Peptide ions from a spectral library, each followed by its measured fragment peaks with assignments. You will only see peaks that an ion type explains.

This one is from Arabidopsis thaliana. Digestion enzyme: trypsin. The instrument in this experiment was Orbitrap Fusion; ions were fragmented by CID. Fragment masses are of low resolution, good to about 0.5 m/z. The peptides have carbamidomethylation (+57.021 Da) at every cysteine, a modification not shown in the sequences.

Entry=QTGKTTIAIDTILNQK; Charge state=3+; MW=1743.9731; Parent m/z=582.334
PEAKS
* 389.21 -> 33 y3;
* 390.35 -> 7 y3 M+1;
* 502.23 -> 40 y4;
* 503.39 -> 9 y4 M+1;
* 515.32 -> 16 b10^2;
* 564.87 -> 100 y10^2;
* 622.73 -> 11 b12^2;
* 678.91 -> 26 b13^2
Assignment confidence: near certain